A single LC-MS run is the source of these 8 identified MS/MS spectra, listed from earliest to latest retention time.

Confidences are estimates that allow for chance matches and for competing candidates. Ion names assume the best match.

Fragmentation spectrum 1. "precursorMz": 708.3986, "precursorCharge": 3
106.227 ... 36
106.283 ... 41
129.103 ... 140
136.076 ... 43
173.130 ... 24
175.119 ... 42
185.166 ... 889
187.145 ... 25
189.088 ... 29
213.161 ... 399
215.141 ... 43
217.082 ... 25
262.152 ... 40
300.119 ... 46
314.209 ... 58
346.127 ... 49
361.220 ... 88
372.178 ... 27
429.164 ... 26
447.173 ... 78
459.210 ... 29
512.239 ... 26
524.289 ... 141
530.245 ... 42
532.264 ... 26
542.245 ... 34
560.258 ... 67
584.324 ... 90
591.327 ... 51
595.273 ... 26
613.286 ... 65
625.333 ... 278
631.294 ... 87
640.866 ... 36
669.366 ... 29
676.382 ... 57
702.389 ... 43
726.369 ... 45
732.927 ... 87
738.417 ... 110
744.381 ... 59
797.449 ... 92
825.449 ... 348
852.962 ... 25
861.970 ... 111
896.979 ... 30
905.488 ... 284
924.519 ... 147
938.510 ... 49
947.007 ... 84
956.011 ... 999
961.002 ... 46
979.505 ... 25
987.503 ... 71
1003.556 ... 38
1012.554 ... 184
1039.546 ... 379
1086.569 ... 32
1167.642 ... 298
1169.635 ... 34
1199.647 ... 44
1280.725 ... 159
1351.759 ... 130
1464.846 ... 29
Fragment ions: 175.119 -> y1, 262.152 -> y2, 361.220 -> y3, 524.289 -> y4, 625.333 -> y5, 738.417 -> y6, 825.449 -> y7, 924.519 -> y8, 1039.546 -> y9, 1167.642 -> y10, 584.324 -> y10++, 1280.725 -> y11, 640.866 -> y11++, 1351.759 -> y12, 676.382 -> y12++, 1464.846 -> y13, 732.927 -> y13++, 797.449 -> y14++, 861.970 -> y15++, 905.488 -> y16++, 956.011 -> y17++, 1012.554 -> y18++, 213.161 -> b2, 314.209 -> b3, 1199.647 -> b11, 852.962 -> y15-H2O++, 896.979 -> y16-NH3++, 947.007 -> y17-H2O++, 1003.556 -> y18-H2O++, 591.327 -> b11-H2O++, 185.166 -> a2, 702.389 -> precursor-H2O+++, 187.145 -> LT-CO internal, 189.088 -> TS internal, 215.141 -> LT internal, 217.082 -> SE internal, 346.127 -> SEE internal, 372.178 -> EEL internal, 447.173 -> TSEE internal, 459.210 -> SEEL internal, 136.076 -> Y immonium
ID: VLTSEELALKDVSLTYVSR (almost certain, 99%)
Precursor error: +10.3 ppm

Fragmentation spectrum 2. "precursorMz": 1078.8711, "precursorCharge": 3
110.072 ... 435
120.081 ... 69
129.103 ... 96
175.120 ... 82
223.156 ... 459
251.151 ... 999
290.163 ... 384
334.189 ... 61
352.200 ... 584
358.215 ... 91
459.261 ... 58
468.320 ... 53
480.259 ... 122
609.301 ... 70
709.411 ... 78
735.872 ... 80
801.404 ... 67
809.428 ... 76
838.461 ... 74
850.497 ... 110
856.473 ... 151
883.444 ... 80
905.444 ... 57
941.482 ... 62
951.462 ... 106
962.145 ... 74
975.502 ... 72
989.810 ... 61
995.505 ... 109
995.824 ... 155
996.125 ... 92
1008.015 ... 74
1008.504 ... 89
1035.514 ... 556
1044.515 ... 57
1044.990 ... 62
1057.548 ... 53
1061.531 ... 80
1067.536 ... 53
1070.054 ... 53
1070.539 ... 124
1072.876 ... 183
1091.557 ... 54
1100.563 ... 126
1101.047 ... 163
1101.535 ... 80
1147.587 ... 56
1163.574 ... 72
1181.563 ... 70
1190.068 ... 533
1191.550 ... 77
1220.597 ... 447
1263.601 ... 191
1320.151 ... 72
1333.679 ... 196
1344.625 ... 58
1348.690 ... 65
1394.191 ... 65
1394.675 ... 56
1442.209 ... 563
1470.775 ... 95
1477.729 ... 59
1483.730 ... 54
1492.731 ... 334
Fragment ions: 175.120 -> y1, 480.259 -> y4, 609.301 -> y5, 809.428 -> y7, 1035.514 -> y9, 1163.574 -> y10, 1220.597 -> y11, 1333.679 -> y12, 735.872 -> y13++, 1044.515 -> y18++, 1190.068 -> y21++, 1263.601 -> y22++, 1320.151 -> y23++, 1442.209 -> y25++, 1492.731 -> y26++, 251.151 -> b2, 352.200 -> b3, 709.411 -> b6, 856.473 -> b7, 801.404 -> b14++, 951.462 -> b16++, 1008.015 -> b17++, 1100.563 -> b19++, 1181.563 -> y21-NH3++, 1483.730 -> y26-H2O++, 334.189 -> b3-H2O, 838.461 -> b7-H2O, 1091.557 -> b19-H2O++, 223.156 -> a2, 1072.876 -> precursor-H2O+++, 358.215 -> PFL internal, 459.261 -> LTPF internal, 110.072 -> H immonium, 120.081 -> F immonium
ID: HLTPFLFPGHSYGFYHLGQPETVEGFTR (almost certain, 99%)
Precursor error: +5.9 ppm

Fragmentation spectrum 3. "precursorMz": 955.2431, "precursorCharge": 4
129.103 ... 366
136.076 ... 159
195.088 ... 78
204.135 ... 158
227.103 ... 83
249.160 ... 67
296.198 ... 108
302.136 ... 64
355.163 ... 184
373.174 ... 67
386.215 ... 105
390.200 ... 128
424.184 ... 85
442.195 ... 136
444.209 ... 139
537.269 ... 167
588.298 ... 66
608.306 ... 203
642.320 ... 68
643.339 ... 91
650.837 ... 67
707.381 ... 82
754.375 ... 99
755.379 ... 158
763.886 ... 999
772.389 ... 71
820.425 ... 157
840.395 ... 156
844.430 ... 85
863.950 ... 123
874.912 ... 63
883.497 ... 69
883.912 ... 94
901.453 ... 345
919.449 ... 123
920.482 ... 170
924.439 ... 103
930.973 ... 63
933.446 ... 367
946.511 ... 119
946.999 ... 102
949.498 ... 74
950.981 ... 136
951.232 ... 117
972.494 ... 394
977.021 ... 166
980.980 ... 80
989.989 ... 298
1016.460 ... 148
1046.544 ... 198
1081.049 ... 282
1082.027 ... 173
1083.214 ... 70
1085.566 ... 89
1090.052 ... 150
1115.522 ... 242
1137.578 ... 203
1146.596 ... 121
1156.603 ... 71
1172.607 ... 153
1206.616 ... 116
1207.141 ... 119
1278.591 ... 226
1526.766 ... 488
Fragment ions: 204.135 -> y2, 390.200 -> y4, 537.269 -> y5, 608.306 -> y6, 707.381 -> y7, 844.430 -> y8, 901.453 -> y9, 972.494 -> y10, 1085.566 -> y11, 1172.607 -> y12, 650.837 -> y13++, 1526.766 -> y15, 763.886 -> y15++, 820.425 -> y16++, 863.950 -> y17++, 920.482 -> y18++, 977.021 -> y19++, 1206.616 -> y24++, 302.136 -> b3, 373.174 -> b4, 444.209 -> b5, 643.339 -> b7, 772.389 -> b8, 1016.460 -> b10, 1115.522 -> b11, 1278.591 -> b12, 754.375 -> b14++, 840.395 -> b16++, 883.912 -> b17++, 933.446 -> b18++, 989.989 -> b19++, 1046.544 -> b20++, 1090.052 -> b21++, 1146.596 -> b22++, 949.498 -> b27+++, 129.103 -> y1-H2O, 642.320 -> y13-NH3++, 755.379 -> y15-NH3++, 355.163 -> b4-H2O, 874.912 -> b17-H2O++, 924.439 -> b18-H2O++, 980.980 -> b19-H2O++, 1081.049 -> b21-H2O++, 1137.578 -> b22-H2O++, 950.981 -> precursor-NH3++++, 195.088 -> GH internal, 227.103 -> PE internal, 442.195 -> PEQS internal, 136.076 -> Y immonium, 951.232 -> precursor-NH3++++ 13C
ID: VSDAAKAEEDVYKTGDSVLISIPEQSIAGHVAFGEGK (almost certain, 99%)
Precursor error: +9.8 ppm

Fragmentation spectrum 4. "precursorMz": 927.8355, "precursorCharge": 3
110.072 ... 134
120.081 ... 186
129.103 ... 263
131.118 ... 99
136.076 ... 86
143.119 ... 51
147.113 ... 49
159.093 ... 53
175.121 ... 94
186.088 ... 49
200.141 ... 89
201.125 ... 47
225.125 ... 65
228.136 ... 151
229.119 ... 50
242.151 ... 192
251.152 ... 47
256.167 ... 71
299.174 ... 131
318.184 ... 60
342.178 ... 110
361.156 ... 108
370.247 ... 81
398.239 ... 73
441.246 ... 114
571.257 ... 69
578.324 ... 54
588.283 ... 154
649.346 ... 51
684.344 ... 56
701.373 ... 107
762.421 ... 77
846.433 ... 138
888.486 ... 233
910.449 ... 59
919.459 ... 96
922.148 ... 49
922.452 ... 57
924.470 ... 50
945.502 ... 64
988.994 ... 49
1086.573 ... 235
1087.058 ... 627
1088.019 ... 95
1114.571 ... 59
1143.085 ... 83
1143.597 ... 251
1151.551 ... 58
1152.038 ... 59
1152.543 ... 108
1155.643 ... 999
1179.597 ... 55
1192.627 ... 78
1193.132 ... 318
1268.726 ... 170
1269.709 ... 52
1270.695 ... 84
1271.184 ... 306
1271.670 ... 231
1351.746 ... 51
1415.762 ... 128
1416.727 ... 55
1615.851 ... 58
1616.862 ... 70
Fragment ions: 175.121 -> y1, 649.346 -> y7, 762.421 -> y8, 1615.851 -> y16, 1143.085 -> y23++, 1192.627 -> y24++, 1270.695 -> y26++, 242.151 -> b2, 299.174 -> b3, 398.239 -> b4, 225.125 -> b2-NH3, 1086.573 -> b22-H2O++, 1087.058 -> b22-NH3++, 370.247 -> a4, 922.148 -> precursor-NH3+++, 256.167 -> GVV internal, 318.184 -> LGF internal, 120.081 -> F immonium, 1616.862 -> y16 13C
ID: LQGVVLPEAASTPKADDVLDLGFAAGAR (highly likely, 90%)
Precursor error: +5.0 ppm

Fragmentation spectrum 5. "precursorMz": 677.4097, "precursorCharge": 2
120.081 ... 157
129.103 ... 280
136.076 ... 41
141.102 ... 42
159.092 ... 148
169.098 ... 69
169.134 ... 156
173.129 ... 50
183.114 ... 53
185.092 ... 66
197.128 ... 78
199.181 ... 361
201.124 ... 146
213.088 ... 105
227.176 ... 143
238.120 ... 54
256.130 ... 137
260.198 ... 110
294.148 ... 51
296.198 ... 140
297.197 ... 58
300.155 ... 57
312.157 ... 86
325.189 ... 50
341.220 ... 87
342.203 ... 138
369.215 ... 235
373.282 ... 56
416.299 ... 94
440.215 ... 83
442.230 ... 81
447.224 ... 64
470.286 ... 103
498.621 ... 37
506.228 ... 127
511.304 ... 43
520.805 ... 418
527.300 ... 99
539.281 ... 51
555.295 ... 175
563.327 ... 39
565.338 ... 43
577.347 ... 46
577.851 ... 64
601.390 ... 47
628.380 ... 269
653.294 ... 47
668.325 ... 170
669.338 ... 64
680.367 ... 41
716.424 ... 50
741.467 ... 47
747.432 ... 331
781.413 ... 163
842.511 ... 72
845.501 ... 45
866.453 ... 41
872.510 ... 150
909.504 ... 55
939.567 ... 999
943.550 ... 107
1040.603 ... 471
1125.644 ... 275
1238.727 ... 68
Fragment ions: 260.198 -> y2, 373.282 -> y3, 601.390 -> y5, 716.424 -> y6, 872.510 -> y8, 943.550 -> y9, 1040.603 -> y10, 520.805 -> y10++, 577.347 -> y11++, 201.124 -> b2, 183.114 -> b2-H2O, 296.198 -> b3-H2O, 173.129 -> a2, 325.189 -> PAGV internal, 369.215 -> SLPA internal, 440.215 -> PAGVD internal, 539.281 -> PAGVDV internal, 577.851 -> y11++ 13C
ID: LSLPAGVDVEIKL (almost certain, 99%)
Precursor error: +9.8 ppm
Probable second peptide in the scan: ILDPVPSALWPTIPDKLR (3+, m/z 677.73): 227.176 -> b2, 342.203 -> b3, 416.299 -> y3, 628.380 -> y5, 741.467 -> y6, 842.511 -> y7, 939.567 -> y8, 1125.644 -> y9, 1238.727 -> y10

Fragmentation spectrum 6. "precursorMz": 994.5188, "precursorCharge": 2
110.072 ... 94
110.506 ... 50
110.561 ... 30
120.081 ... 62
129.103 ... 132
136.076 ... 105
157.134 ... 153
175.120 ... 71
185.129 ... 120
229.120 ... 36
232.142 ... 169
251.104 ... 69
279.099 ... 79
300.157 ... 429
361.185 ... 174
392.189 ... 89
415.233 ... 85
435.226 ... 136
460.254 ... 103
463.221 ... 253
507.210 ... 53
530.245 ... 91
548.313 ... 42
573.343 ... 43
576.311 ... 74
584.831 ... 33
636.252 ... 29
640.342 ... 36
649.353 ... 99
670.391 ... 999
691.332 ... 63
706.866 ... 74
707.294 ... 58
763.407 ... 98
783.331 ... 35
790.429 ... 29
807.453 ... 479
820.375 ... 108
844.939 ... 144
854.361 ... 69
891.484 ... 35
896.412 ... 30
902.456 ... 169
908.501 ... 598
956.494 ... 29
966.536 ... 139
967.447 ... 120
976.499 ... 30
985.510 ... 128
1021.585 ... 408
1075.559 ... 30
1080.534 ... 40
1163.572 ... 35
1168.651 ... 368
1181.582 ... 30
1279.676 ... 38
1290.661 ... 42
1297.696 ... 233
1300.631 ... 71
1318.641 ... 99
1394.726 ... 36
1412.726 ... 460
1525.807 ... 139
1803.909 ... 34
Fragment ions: 175.120 -> y1, 232.142 -> y2, 361.185 -> y3, 460.254 -> y4, 573.343 -> y5, 670.391 -> y6, 807.453 -> y7, 908.501 -> y8, 1021.585 -> y9, 1168.651 -> y10, 584.831 -> y10++, 1297.696 -> y11, 649.353 -> y11++, 1412.726 -> y12, 706.866 -> y12++, 1525.807 -> y13, 763.407 -> y13++, 844.939 -> y14++, 1803.909 -> y15, 902.456 -> y15++, 185.129 -> b2, 300.157 -> b3, 463.221 -> b4, 576.311 -> b5, 691.332 -> b6, 820.375 -> b7, 967.447 -> b8, 1080.534 -> b9, 1181.582 -> b10, 1318.641 -> b11, 790.429 -> y7-NH3, 1279.676 -> y11-H2O, 640.342 -> y11-H2O++, 1394.726 -> y12-H2O, 1163.572 -> b10-H2O, 1300.631 -> b11-H2O, 157.134 -> a2, 435.226 -> a4, 548.313 -> a5, 985.510 -> precursor-H2O++, 229.120 -> ID internal, 251.104 -> DY-CO internal, 279.099 -> DY internal, 507.210 -> DYLD internal, 110.072 -> H immonium, 120.081 -> F immonium, 136.076 -> Y immonium
ID: AIDYLDEFLTHPLVEGR (almost certain, 99%)
Precursor error: +9.0 ppm

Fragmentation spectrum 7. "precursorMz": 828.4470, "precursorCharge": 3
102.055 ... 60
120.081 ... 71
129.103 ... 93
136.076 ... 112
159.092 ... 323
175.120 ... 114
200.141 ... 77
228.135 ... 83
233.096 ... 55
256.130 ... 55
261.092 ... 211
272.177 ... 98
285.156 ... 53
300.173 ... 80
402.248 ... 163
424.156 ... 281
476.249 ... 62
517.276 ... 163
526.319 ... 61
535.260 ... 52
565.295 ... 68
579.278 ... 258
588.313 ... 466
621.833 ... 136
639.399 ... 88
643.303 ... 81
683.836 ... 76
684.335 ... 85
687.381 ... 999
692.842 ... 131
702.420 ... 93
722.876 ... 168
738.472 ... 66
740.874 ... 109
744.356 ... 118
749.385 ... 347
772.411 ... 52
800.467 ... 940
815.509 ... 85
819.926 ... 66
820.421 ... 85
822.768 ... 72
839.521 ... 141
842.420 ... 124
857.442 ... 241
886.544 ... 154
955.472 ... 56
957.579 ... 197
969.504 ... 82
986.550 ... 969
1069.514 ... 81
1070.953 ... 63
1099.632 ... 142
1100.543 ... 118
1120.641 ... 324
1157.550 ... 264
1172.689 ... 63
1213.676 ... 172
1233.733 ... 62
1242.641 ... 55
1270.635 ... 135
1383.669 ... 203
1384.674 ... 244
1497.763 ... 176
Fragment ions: 175.120 -> y1, 402.248 -> y3, 517.276 -> y4, 588.313 -> y5, 687.381 -> y6, 800.467 -> y7, 986.550 -> y8, 1099.632 -> y9, 1213.676 -> y10, 643.303 -> b5, 744.356 -> b6, 857.442 -> b7, 1157.550 -> b10, 579.278 -> b10++, 1270.635 -> b11, 1384.674 -> b12, 692.842 -> b12++, 1497.763 -> b13, 749.385 -> b13++, 842.420 -> b14++, 683.836 -> b12-H2O++, 684.335 -> b12-NH3++, 740.874 -> b13-NH3++, 1242.641 -> a11, 822.768 -> precursor-NH3+++, 200.141 -> LN-CO internal, 228.135 -> LN internal, 272.177 -> LW-CO internal, 285.156 -> NGL internal, 300.173 -> LW internal, 102.055 -> E immonium, 159.092 -> W immonium
ID: IREDETIENGLNLWIVADNIR (highly likely, 90%)
Precursor error: +15.1 ppm

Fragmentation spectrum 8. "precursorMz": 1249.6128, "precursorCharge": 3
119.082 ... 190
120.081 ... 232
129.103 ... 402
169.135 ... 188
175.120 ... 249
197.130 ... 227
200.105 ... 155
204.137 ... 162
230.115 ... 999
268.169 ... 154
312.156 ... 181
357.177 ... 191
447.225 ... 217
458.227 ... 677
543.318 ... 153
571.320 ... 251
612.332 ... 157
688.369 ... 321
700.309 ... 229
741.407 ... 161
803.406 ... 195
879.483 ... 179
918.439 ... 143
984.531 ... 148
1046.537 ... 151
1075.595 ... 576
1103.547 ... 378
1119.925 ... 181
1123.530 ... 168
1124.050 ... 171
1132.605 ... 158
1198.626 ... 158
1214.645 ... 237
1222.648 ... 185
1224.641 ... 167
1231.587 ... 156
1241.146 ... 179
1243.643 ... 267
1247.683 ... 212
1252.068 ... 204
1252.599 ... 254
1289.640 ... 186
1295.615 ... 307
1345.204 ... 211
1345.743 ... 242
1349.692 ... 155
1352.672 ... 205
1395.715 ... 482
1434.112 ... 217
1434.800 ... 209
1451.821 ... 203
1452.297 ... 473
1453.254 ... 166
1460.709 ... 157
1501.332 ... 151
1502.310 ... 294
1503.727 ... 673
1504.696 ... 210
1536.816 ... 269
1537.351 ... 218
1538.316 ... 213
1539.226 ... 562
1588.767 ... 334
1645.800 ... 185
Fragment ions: 204.137 -> y2, 447.225 -> y5, 688.369 -> y8, 803.406 -> y9, 918.439 -> y10, 1046.537 -> y11, 1103.547 -> y12, 1289.640 -> y13, 1503.727 -> y15, 1123.530 -> y21++, 1252.068 -> y24++, 1295.615 -> y25++, 1539.226 -> y30++, 1588.767 -> y31++, 230.115 -> b2, 458.227 -> b4, 571.320 -> b5, 741.407 -> b7, 129.103 -> y1-H2O, 543.318 -> a5, 120.081 -> F immonium
ID: TQIDIVASESLSGTVYFEMGDTIWGKDDGALGADGK (highly likely, 90%)
Precursor error: +13.2 ppm

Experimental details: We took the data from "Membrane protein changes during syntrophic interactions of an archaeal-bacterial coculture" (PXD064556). Species in the dataset: Nitratidesulfovibrio vulgaris str. Hildenborough and Methanococcus maripaludis S2. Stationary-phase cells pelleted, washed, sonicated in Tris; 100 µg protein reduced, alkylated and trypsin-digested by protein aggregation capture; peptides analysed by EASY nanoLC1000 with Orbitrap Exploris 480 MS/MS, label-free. Sample details: material: whole cells; medium: CCMA medium, anaerobic, 37 °C; time: stationary phase. Protease for the digest: trypsin. Run on Orbitrap Exploris 480, fragmented with HCD.